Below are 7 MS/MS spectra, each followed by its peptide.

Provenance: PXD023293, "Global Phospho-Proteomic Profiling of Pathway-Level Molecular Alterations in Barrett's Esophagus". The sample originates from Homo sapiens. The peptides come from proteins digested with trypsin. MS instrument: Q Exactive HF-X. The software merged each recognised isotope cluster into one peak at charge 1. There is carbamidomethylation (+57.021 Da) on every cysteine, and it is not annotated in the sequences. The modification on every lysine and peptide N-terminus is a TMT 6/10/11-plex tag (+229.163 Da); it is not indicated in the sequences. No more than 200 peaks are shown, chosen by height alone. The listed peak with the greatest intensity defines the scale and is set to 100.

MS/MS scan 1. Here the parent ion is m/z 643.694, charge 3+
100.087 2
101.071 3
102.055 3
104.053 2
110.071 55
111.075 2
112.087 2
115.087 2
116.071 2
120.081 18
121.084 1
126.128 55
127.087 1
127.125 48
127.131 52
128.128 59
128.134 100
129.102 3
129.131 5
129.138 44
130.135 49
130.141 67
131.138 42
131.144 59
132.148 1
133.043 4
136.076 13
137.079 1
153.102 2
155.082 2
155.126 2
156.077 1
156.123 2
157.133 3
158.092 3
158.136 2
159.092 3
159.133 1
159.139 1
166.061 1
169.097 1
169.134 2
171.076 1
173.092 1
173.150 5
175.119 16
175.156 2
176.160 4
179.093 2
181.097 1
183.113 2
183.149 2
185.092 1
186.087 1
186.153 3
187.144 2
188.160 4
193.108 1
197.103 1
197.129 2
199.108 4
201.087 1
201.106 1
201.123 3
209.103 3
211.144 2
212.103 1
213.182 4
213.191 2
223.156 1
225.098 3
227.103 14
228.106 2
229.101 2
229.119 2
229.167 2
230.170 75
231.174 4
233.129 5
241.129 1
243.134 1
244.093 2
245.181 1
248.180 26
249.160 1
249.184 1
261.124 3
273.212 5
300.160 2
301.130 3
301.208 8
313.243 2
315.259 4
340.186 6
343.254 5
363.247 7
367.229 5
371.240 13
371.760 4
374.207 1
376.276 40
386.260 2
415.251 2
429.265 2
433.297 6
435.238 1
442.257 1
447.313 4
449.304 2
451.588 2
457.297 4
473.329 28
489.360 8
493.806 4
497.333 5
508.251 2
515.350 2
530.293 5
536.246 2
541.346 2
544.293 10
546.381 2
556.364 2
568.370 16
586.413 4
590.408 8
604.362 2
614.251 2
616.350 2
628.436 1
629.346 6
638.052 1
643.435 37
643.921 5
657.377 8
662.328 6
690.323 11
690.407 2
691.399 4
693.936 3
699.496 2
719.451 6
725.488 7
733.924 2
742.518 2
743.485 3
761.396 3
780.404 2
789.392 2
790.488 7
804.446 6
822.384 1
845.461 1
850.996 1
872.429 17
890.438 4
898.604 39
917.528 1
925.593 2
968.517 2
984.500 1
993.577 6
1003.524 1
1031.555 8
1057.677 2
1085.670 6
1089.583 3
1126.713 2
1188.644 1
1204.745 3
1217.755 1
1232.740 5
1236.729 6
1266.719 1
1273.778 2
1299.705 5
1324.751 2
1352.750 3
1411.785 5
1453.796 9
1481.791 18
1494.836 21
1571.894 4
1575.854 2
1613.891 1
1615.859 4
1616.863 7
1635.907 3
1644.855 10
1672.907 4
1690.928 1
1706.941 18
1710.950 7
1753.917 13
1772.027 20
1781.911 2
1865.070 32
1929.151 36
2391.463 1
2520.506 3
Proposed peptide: ANVDKVFFDLM[+15.9949]R
Probability correct: 0.90
Elemental formula: C82[13C]8H143N19[15N]2O23S | Explained intensity: 48%
Annotation: M immonium = 104.053 | R-NH3 immonium = 112.087 | F immonium = 120.081 | F immonium isotope = 121.084 | reporter ion = 126.128 | reporter ion = 127.125 | reporter ion = 127.131 | reporter ion = 128.128 | reporter ion = 128.134 | reporter ion = 129.131 | reporter ion = 129.138 | reporter ion = 130.135 | reporter ion = 130.141 | reporter ion = 131.138 | reporter ion = 131.144 | reporter ion isotope = 132.148 | y1-NH3 = 158.092 | y1 = 175.119 | intact tag = 230.170 | intact tag isotope = 231.174 | a1 = 273.212 | b1 = 301.208 | y3-CH4SO = 371.240 | b2 = 415.251 | y3 = 435.238 | b5++ = 493.806 | b4 = 629.346 | b8++ = 690.407 | y6-CH4SO = 780.404 | a6 = 1057.677 | b6 = 1085.670 | a7 = 1204.745 | b7 = 1232.740 | y8-CH4SO = 1236.729 | b9 = 1494.836

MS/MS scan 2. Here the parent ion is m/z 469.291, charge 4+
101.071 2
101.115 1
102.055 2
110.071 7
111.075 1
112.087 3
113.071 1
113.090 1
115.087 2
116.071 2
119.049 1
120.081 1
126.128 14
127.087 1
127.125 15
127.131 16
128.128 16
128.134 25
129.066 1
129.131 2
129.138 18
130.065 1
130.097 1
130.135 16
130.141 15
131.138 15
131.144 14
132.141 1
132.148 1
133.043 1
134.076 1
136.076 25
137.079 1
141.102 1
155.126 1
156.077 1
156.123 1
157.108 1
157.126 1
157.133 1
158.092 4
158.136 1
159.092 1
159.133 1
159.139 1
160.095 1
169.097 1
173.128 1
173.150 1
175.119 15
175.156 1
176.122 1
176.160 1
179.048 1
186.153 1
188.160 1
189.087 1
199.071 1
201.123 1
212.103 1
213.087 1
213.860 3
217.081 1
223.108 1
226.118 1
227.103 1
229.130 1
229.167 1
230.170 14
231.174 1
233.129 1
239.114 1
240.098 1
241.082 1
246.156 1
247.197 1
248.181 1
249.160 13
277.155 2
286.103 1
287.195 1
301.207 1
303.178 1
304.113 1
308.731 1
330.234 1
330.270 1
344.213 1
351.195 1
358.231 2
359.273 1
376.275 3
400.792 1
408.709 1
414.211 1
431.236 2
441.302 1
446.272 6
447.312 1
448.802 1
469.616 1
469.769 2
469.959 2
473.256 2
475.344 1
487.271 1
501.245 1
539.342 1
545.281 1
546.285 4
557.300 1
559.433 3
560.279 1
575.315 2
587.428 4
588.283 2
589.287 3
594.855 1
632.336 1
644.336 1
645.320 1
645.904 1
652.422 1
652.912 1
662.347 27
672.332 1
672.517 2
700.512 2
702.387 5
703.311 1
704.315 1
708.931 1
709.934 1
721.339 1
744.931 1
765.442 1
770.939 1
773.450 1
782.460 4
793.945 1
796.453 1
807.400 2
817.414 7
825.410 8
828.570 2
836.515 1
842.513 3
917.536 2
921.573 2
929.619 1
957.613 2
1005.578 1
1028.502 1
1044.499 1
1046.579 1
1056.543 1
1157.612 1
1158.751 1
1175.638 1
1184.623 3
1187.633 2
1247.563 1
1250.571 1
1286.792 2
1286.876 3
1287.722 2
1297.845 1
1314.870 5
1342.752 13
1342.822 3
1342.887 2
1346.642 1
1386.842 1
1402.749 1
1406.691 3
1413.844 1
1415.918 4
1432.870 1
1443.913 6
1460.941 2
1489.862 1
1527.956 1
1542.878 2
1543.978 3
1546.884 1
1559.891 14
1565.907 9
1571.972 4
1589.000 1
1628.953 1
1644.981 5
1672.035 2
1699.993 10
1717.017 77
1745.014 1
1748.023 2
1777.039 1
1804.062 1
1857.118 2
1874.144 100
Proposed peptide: KLQEKEQQR
Probability correct: 0.90
Elemental formula: C73[13C]12H147N20[15N]3O23 | Explained intensity: 50% | Protein match: Misshapen-like kinase 1 (MINK1, Q8N4C8) | Residues: 420-428
Annotation: Q immonium = 101.071 | E immonium = 102.055 | R-NH3 immonium = 112.087 | R-NH3 immonium isotope = 113.090 | reporter ion = 126.128 | reporter ion = 127.125 | reporter ion = 127.131 | reporter ion = 128.128 | reporter ion = 128.134 | reporter ion = 129.131 | reporter ion = 129.138 | reporter ion = 130.135 | reporter ion = 130.141 | reporter ion = 131.138 | reporter ion = 131.144 | reporter ion isotope = 132.141 | reporter ion isotope = 132.148 | y1-H2O = 157.108 | y1-NH3 = 158.092 | y1 = 175.119 | y1 isotope = 176.122 | intact tag = 230.170 | intact tag isotope = 231.174 | y2 = 303.178 | y3-NH3 = 414.211 | y3 = 431.236 | a1 = 559.433 | y4 = 560.279 | b1 = 587.428 | a2 = 672.517 | b2 = 700.512 | b3 = 828.570 | y5 = 917.536 | a4 = 929.619 | b4 = 957.613 | y6 = 1046.579 | y7-NH3 = 1157.612 | a5 = 1286.876 | y8 = 1287.722 | b5-NH3 = 1297.845 | b5 = 1314.870 | a6 = 1415.918 | b6 = 1443.913 | a7 = 1543.978 | b7 = 1571.972 | precursor = 1874.144

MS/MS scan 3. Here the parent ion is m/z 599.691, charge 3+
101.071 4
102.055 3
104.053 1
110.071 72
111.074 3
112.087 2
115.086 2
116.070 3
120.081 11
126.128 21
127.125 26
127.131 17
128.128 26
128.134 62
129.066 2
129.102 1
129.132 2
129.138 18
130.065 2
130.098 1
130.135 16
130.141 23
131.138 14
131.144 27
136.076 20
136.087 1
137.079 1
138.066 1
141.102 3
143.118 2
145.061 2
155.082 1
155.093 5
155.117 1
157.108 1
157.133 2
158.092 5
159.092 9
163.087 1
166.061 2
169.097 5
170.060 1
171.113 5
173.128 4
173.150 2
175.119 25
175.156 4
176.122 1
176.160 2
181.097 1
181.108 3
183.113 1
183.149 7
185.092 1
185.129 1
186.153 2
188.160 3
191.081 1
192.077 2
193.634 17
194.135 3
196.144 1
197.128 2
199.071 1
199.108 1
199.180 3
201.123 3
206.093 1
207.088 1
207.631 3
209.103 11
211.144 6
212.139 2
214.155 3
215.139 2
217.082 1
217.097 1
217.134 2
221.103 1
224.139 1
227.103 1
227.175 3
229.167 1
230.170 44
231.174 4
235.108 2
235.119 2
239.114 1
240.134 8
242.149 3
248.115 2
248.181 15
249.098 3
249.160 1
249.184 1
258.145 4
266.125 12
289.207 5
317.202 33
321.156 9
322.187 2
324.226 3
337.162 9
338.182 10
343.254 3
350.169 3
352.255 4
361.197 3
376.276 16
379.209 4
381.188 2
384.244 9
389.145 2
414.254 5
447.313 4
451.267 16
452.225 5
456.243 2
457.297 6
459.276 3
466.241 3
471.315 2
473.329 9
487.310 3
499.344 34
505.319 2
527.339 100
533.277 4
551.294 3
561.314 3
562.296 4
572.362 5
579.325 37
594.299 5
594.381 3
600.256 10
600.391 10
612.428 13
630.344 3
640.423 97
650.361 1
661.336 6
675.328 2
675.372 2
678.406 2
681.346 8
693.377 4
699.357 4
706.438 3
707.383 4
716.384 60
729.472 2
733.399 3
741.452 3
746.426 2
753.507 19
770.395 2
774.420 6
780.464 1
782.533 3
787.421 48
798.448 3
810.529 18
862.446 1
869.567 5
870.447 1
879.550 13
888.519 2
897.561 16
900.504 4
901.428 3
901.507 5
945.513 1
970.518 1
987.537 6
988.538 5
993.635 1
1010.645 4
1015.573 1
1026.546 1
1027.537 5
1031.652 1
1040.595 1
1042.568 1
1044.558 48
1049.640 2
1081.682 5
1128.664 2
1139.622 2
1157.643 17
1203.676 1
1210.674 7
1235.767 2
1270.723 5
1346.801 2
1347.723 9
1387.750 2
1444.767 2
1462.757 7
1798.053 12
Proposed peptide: SPILLGSLAHQIYR
Probability correct: 0.99
Elemental formula: C80[13C]4H138N21[15N]O21 | Explained intensity: 75% | Protein match: 3-hydroxyisobutyrate dehydrogenase, mitochondrial (HIBADH, P31937) | Residues: 298-311
Annotation: Q immonium = 101.071 | H immonium = 110.071 | H immonium isotope = 111.074 | R-NH3 immonium = 112.087 | reporter ion = 126.128 | reporter ion = 127.125 | reporter ion = 127.131 | reporter ion = 128.128 | reporter ion = 128.134 | reporter ion = 129.132 | reporter ion = 129.138 | reporter ion = 130.135 | reporter ion = 130.141 | reporter ion = 131.138 | reporter ion = 131.144 | Y immonium = 136.076 | Y immonium isotope = 137.079 | LG-CO internal = 143.118 | GS internal = 145.061 | y1-H2O = 157.108 | LA-CO internal = 157.133 | y1-NH3 = 158.092 | LG internal = 171.113 | SL-CO internal = 173.128 | y1 = 175.119 | y1 isotope = 176.122 | AH-CO internal = 181.108 | SL-H2O internal = 183.113 | PI-CO internal = 183.149 | LA internal = 185.129 | IL-CO internal = 199.180 | SL internal = 201.123 | AH internal = 209.103 | PI internal = 211.144 | QI-CO internal = 214.155 | IL internal = 227.175 | intact tag = 230.170 | intact tag isotope = 231.174 | LGS-H2O internal = 240.134 | QI internal = 242.149 | LGS internal = 258.145 | HQ internal = 266.125 | a1 = 289.207 | b1 = 317.202 | y2-NH3 = 321.156 | LAH internal = 322.187 | PIL internal = 324.226 | AHQ internal = 337.162 | y2 = 338.182 | HQI internal = 379.209 | b2 = 414.254 | y3 = 451.267 | a3 = 499.344 | b3 = 527.339 | y4-H2O = 561.314 | y4-NH3 = 562.296 | y4 = 579.325 | a4 = 612.428 | b4 = 640.423 | y5-NH3 = 699.357 | y5 = 716.384 | b5 = 753.507 | y6-NH3 = 770.395 | a6 = 782.533 | y6 = 787.421 | b6 = 810.529 | a7 = 869.567 | b7-H2O = 879.550 | b7 = 897.561 | y7 = 900.504 | y8-NH3 = 970.518 | y8 = 987.537 | y8 isotope = 988.538 | b8 = 1010.645 | y9-H2O = 1026.546 | y9-NH3 = 1027.537 | y9 = 1044.558 | b9 = 1081.682 | y10-H2O = 1139.622 | y10 = 1157.643 | y11 = 1270.723 | b11 = 1346.801

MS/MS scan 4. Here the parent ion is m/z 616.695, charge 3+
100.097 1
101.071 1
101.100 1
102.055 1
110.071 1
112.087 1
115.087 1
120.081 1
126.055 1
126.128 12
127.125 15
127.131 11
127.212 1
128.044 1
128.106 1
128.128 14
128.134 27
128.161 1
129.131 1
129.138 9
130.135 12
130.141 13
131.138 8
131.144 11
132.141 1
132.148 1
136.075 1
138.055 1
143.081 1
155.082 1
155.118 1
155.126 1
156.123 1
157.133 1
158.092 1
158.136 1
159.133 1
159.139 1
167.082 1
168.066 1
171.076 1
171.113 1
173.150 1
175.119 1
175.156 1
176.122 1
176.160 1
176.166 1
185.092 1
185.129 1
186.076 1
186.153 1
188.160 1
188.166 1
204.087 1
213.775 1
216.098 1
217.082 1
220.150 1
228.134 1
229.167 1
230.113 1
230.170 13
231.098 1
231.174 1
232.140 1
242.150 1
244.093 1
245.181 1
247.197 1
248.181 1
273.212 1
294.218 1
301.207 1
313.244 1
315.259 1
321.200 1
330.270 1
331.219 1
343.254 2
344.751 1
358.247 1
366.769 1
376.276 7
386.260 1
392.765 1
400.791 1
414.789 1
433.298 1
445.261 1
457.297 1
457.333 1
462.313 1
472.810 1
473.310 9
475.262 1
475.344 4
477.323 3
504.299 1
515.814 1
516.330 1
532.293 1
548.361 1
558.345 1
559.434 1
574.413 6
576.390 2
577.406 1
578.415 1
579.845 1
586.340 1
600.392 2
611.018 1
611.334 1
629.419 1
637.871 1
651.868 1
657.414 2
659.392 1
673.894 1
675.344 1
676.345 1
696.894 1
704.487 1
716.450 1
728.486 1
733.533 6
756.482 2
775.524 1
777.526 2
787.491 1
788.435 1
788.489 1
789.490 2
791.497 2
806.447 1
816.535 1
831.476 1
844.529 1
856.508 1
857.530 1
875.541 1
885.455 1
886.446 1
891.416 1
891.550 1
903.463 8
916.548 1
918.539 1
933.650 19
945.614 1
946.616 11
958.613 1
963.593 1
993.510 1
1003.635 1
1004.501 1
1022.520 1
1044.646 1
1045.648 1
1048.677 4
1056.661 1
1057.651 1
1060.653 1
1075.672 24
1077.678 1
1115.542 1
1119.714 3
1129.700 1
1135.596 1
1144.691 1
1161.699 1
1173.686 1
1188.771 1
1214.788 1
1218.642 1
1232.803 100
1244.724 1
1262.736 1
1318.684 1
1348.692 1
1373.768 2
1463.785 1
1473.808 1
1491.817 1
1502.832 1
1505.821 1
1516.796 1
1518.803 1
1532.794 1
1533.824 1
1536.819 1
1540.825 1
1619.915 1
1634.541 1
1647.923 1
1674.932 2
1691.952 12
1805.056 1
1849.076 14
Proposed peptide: LNETTDPDKK
Probability correct: 0.90
Elemental formula: C72[13C]12H141N16[15N]3O26 | Explained intensity: 42% | Protein match: Cysteine--tRNA ligase, cytoplasmic (CARS1, P49589) | Residues: 140-149
Annotation: E immonium = 102.055 | reporter ion = 126.128 | reporter ion = 127.125 | reporter ion = 127.131 | reporter ion = 128.128 | reporter ion = 128.134 | reporter ion = 129.131 | reporter ion = 129.138 | reporter ion = 130.135 | reporter ion = 130.141 | reporter ion = 131.138 | reporter ion = 131.144 | reporter ion isotope = 132.141 | reporter ion isotope = 132.148 | intact tag = 230.170 | intact tag isotope = 231.174 | a1 = 315.259 | b1 = 343.254 | y1 = 376.276 | b2 = 457.297 | y4++ = 473.310 | a3 = 558.345 | b3 = 586.340 | precursor-NH3+++ = 611.018 | y2 = 733.533 | b5 = 788.435 | b6-H2O = 885.455 | b6 = 903.463 | y4 = 945.614 | b8 = 1115.542 | y7-H2O = 1244.724 | y7 = 1262.736 | y8-H2O = 1373.768 | y9 = 1505.821

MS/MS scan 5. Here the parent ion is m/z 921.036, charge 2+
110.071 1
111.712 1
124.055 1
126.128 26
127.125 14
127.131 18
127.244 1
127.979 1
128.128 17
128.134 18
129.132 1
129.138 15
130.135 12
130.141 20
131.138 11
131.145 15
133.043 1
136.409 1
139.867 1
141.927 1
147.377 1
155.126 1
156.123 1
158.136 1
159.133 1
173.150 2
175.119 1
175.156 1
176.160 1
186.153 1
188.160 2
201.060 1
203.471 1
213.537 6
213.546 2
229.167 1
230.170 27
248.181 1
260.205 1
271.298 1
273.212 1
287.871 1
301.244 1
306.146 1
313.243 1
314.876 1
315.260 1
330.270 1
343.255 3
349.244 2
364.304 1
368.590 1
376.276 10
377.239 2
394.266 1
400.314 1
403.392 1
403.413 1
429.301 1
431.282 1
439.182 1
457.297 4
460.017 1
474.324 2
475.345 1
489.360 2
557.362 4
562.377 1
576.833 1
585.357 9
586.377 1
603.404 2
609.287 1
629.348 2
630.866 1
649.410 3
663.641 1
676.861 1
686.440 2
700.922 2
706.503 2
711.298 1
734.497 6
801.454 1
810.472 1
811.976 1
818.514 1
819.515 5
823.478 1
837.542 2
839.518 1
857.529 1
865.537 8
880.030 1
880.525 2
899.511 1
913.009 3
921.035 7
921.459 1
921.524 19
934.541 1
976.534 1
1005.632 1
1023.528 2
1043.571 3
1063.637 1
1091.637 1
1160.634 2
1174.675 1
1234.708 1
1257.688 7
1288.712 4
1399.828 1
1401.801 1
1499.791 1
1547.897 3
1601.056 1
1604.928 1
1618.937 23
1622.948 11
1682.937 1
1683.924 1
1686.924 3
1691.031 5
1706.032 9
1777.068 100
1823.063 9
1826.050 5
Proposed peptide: FKMPEM[+15.9949]NIK
Probability correct: 0.90
Elemental formula: C75[13C]12H144N15[15N]3O20S2 | Explained intensity: 46% | Protein match: Neuroblast differentiation-associated protein AHNAK (AHNAK, Q09666)
Annotation: reporter ion = 126.128 | reporter ion = 127.125 | reporter ion = 127.131 | reporter ion = 128.128 | reporter ion = 128.134 | reporter ion = 129.132 | reporter ion = 129.138 | reporter ion = 130.135 | reporter ion = 130.141 | reporter ion = 131.138 | reporter ion = 131.145 | intact tag = 230.170 | a1 = 349.244 | y1 = 376.276 | b1 = 377.239 | y2 = 489.360 | y3-NH3 = 586.377 | y3 = 603.404 | b7++ = 676.861 | y4-CH4SO = 686.440 | a2 = 706.503 | b2 = 734.497 | a3 = 837.542 | b3 = 865.537 | precursor++ = 921.035 | y6 = 976.534 | y7-CH4SO = 1043.571 | a5 = 1063.637 | b5 = 1091.637 | b6-CH4SO = 1174.675 | b7-CH4SO = 1288.712 | b8-CH4SO = 1401.801

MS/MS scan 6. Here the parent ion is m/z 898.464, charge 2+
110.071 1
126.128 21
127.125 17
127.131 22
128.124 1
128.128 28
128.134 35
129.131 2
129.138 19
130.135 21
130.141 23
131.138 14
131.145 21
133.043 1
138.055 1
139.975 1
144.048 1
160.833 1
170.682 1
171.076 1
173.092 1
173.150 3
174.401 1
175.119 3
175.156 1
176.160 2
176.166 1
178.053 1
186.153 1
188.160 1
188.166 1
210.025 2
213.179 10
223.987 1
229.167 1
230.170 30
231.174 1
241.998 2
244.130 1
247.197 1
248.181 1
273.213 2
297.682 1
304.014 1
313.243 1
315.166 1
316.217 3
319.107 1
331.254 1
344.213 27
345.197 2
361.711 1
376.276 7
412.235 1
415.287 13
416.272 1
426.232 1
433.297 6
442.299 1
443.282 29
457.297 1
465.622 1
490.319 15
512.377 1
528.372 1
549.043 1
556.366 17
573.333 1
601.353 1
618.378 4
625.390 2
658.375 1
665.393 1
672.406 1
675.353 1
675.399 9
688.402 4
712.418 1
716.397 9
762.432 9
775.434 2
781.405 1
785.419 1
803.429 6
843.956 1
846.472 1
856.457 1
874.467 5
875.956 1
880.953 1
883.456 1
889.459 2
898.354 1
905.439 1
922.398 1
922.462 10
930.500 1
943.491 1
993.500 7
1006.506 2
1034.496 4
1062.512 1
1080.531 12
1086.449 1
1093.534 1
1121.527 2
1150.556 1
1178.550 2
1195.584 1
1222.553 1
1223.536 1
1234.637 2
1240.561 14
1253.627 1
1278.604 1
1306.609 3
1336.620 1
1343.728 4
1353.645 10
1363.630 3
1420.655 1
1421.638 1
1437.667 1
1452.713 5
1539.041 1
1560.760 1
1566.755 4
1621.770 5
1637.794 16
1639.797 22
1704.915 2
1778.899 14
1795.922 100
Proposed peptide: NVLCSACSGQGGK
Probability correct: 0.99
Elemental formula: C67[13C]8H128N20[15N]2O24S2 | Explained intensity: 83% | Protein match: DnaJ homolog subfamily A member 2 (DNAJA2, O60884) | Residues: 140-152
Annotation: reporter ion = 126.128 | reporter ion = 127.125 | reporter ion = 127.131 | reporter ion = 128.124 | reporter ion = 128.128 | reporter ion = 128.134 | reporter ion = 129.131 | reporter ion = 129.138 | reporter ion = 130.135 | reporter ion = 130.141 | reporter ion = 131.138 | reporter ion = 131.145 | C(cam) immonium = 133.043 | intact tag = 230.170 | intact tag isotope = 231.174 | a1 = 316.217 | CSA internal = 319.107 | b1 = 344.213 | y1 = 376.276 | a2 = 415.287 | y2-NH3 = 416.272 | y2 = 433.297 | b2 = 443.282 | y3 = 490.319 | a3 = 528.372 | b3 = 556.366 | y4-NH3 = 601.353 | y4 = 618.378 | y5-NH3 = 658.375 | y5 = 675.399 | a4 = 688.402 | b4 = 716.397 | y6 = 762.432 | a5 = 775.434 | b5-H2O = 785.419 | b5 = 803.429 | a6 = 846.472 | b6-H2O = 856.457 | b6 = 874.467 | precursor-H2O++ = 889.459 | y7-NH3 = 905.439 | y7 = 922.462 | y8 = 993.500 | a7 = 1006.506 | b7 = 1034.496 | y9-H2O = 1062.512 | y9 = 1080.531 | a8 = 1093.534 | b8 = 1121.527 | a9 = 1150.556 | b9 = 1178.550 | y10-H2O = 1222.553 | y10-NH3 = 1223.536 | y10 = 1240.561 | b10 = 1306.609 | y11-NH3 = 1336.620 | y11 = 1353.645 | b11 = 1363.630 | b12 = 1420.655 | y12 = 1452.713 | precursor = 1795.922

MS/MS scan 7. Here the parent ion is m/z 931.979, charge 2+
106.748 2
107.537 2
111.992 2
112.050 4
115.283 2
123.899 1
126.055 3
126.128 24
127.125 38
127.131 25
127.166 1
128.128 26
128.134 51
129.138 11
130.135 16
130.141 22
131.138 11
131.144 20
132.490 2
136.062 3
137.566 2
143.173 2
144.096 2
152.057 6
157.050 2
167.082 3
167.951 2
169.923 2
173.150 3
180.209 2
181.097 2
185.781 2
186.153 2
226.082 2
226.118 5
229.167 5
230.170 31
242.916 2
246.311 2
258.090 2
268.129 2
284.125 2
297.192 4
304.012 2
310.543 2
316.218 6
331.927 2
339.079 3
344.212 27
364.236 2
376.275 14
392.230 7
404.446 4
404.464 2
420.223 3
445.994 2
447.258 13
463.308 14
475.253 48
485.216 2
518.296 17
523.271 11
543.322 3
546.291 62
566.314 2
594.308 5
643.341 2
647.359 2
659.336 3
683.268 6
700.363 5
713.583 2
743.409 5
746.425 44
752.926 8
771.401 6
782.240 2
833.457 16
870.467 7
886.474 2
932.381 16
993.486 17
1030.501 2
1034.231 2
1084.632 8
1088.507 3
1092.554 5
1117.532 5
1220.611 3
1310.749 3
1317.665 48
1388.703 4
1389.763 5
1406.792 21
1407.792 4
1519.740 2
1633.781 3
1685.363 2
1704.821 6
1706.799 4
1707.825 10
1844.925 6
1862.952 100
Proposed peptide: NMAPGAVCSPGESK
Probability correct: 0.99
Elemental formula: C72[13C]8H133N19[15N]2O25S2 | Explained intensity: 77% | Protein match: 182 kDa tankyrase-1-binding protein (TNKS1BP1, Q9C0C2) | Residues: 1289-1302
Annotation: reporter ion = 126.128 | reporter ion = 127.125 | reporter ion = 127.131 | reporter ion = 128.128 | reporter ion = 128.134 | reporter ion = 129.138 | reporter ion = 130.135 | reporter ion = 130.141 | reporter ion = 131.138 | reporter ion = 131.144 | APG internal = 226.118 | intact tag = 230.170 | PGE internal = 284.125 | a1 = 316.218 | b1 = 344.212 | y1 = 376.275 | a2 = 447.258 | y2 = 463.308 | b2 = 475.253 | PGAVC internal = 485.216 | a3 = 518.296 | b3 = 546.291 | b4 = 643.341 | y11++ = 659.336 | b5 = 700.363 | a6 = 743.409 | y5 = 746.425 | b6 = 771.401 | y6 = 833.457 | b7 = 870.467 | y7 = 993.486 | b8 = 1030.501 | y8 = 1092.554 | b9 = 1117.532 | y10 = 1220.611 | y11 = 1317.665 | y12 = 1388.703 | y13 = 1519.740 | precursor = 1862.952